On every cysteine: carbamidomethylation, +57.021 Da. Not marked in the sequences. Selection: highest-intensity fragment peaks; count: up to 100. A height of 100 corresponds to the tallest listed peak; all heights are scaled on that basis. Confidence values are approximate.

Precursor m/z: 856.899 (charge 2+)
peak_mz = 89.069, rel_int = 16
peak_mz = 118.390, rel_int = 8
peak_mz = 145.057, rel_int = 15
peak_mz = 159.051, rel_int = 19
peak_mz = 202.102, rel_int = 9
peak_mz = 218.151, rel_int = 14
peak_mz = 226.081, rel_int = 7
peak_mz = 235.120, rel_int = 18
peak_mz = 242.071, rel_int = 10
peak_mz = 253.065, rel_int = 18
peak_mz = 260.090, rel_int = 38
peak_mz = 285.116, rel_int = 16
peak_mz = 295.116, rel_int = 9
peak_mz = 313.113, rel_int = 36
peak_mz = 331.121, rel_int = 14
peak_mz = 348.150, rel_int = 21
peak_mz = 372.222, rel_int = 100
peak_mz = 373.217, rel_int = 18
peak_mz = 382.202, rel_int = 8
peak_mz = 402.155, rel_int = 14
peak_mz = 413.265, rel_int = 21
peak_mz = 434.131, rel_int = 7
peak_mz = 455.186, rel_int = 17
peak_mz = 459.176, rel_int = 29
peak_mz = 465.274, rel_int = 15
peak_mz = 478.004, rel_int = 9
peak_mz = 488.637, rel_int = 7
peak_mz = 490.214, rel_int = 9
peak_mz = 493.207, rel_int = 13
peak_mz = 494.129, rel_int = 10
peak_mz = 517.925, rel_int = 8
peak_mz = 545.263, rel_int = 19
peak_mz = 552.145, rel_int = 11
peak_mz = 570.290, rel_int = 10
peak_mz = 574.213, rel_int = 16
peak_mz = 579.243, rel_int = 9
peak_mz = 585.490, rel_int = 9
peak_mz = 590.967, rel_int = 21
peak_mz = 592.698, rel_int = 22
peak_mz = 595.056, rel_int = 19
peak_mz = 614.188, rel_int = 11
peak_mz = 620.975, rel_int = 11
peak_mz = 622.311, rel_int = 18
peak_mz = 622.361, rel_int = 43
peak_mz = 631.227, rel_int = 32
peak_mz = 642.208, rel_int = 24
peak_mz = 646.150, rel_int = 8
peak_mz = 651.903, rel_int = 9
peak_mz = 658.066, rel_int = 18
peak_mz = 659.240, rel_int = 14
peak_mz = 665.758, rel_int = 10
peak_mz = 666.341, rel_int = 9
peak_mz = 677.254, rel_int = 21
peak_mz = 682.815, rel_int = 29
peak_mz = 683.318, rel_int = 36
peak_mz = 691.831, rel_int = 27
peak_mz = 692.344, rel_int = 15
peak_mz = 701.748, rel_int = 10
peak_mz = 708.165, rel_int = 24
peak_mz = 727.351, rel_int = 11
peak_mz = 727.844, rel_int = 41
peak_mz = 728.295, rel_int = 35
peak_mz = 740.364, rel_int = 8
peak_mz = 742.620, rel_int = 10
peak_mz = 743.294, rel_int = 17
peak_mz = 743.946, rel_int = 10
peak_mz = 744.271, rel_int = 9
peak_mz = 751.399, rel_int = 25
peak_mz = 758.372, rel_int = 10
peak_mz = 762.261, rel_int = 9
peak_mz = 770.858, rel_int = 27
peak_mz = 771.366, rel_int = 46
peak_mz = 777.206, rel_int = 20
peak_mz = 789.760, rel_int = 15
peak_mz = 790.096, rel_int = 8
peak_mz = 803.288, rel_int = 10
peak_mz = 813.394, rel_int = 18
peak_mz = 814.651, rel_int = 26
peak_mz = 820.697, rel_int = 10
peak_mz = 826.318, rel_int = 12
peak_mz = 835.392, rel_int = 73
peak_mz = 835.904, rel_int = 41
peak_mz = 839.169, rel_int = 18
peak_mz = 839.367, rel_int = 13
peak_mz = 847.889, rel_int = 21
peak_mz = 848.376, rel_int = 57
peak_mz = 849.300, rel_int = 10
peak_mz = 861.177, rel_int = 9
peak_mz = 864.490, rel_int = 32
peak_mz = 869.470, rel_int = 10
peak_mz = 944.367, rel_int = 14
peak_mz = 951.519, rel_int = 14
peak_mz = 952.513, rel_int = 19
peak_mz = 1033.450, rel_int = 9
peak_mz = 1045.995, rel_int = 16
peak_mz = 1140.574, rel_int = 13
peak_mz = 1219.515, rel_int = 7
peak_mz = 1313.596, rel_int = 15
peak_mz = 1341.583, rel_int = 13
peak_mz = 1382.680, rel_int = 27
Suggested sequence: (carb)-ESAQDGMSIELHPGAK
Probability: 0.90
Monoisotopic mass: 1711.7835 Da
Bonds covered: 12 of 15
From protein: C4-dicarboxylate ABC transporter substrate-binding protein (imp, I3R8S8)
Neutral mass: 1711.783 Da
Matched peaks: 145.057 a1, 218.151 y2, 242.071 b2-H2O, 260.090 b2, 313.113 b3-H2O, 331.121 b3, 372.222 y4, 459.176 b4, 570.290 y11++, 574.213 b5, 622.361 y6, 631.227 b6, 683.318 y13-NH3++, 691.831 y13++, 727.351 y14++, 744.271 b7-H2O, 751.399 y7, 762.261 b7, 770.858 y15++, 771.366 y15++ iso1, 847.889 precursor-H2O++, 848.376 precursor-NH3++, 849.300 b8, 864.490 y8, 944.367 b9-H2O, 951.519 y9, 1341.583 b12, 1382.680 y13

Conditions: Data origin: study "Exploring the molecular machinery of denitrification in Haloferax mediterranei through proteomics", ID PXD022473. The sample comes from Haloferax mediterranei ATCC 33500. Sample conditions: strain: R-4 (ATCC 33500); material: membrane fraction (detergent micelles); genotype: wild type; treatment: anaerobic with 50 mM nitrate (denitrifying); time: 6 days anaerobic incubation; medium: 20% salt water with 0.5% yeast extract; extract: Triton X-100 solubilised membrane proteins; method: reversed-phase peptide LC, positive ESI QTOF, Auto MS/MS. The digest was prepared with trypsin. Spectra were acquired by CID fragmentation.